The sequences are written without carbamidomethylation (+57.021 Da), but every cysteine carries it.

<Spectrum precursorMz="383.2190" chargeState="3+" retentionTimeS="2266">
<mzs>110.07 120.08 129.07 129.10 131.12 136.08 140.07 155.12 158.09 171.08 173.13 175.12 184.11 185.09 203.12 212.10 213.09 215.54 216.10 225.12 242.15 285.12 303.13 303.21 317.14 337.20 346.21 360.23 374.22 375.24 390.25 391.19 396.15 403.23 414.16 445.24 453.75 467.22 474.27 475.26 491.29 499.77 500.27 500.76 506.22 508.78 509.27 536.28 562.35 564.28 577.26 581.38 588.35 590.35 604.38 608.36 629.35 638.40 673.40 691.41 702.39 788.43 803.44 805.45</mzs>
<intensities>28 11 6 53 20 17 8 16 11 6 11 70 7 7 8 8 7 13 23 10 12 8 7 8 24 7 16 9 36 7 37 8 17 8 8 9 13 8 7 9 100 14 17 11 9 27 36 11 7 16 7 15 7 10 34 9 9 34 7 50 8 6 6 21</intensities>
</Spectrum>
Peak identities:
ion	m/z
y4	491.29
y1	175.12
y6	691.41
y3	390.25
y9-NH3(2+)	509.27
y5	604.38
y9-H2O(2+)	508.78
int TN	216.10
y7	805.45
y6(2+)	346.21
y8(2+)	453.75
b2	242.15
y1-NH3	158.09
b2-NH3	225.12
y8-NH3(2+)	445.24
y2	303.21
int TNS-H2O	285.12
y7(2+)	403.23
y6-H2O(2+)	337.20
y4-NH3	474.27
y6-H2O	673.40
int TNS	303.13
y7-NH3	788.43
Matches: {"IQTNSLTSKR": "near certain, 99%"}
Mods: none; Elemental formula: C47H86N16O17; Calculated mass: 1146.6357 Da; Matched intensity: 49%; Backbone bonds with an ion: 8 of 9; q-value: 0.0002; Order not shown by the fragments: I1-Q2

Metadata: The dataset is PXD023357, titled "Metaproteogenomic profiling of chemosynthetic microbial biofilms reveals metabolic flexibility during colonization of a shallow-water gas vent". Conditions of this sample: organism: microbial mat metagenome (Epsilon- and Gammaproteobacteria); material: filamentous microbial biofilm; setting: shallow-water marine gas vent, about 3 m depth; extract: total protein, Laemmli buffer and urea, in-gel trypsin digest; method: label-free nanoLC-MS/MS, C18, Q Exactive HF, data-dependent acquisition. For digestion, trypsin was used.